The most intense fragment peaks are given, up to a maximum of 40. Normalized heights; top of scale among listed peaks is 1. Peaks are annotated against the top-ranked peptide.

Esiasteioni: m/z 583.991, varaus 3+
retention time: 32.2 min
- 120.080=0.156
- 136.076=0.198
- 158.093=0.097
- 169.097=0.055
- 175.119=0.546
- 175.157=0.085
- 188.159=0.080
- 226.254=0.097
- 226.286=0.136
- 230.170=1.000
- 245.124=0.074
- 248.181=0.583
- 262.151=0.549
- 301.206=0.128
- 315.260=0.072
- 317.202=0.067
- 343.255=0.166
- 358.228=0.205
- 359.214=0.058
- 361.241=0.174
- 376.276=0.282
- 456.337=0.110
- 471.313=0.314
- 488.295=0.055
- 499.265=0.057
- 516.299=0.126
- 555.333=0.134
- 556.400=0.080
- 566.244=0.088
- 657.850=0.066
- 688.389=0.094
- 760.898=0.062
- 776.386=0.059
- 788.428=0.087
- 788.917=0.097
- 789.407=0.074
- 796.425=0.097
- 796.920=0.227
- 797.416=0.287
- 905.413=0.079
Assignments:
y1 175.119
b1 317.202
b3 516.299
b5 776.386
b6 905.413
b8^2 688.389
b10^2 788.428
y1-17 158.093
b3-17 499.265
a3 488.295
tag ion 230.170
Peptide call: [+229.1629]-SQAMEELK[+229.1629]AER
Confidence: near certain, 99%
Modifications: a TMT 6/10/11-plex tag on the N-terminus and a TMT 6/10/11-plex tag on K8; Molecular formula: C68[13C]8H130N18[15N]2O24S; Bonds covered: 6 of 10; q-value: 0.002; Protein: RNA polymerase-associated protein RTF1 homolog (RTF1, Q92541); Protein positions: 279-289; Protein's organism: Homo sapiens; Neutral mass: 1748.951 Da

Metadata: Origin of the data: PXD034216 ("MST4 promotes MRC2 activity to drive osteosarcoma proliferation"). The sample originates from Homo sapiens. Experimental condition: strain: SaOS-2; material: osteosarcoma cells; tmt mix: MST4 overexpression and empty vector control, three replicates each. Peptides were produced with trypsin as the protease. The fragmentation method was HCD, and the measurements were made on Orbitrap Fusion.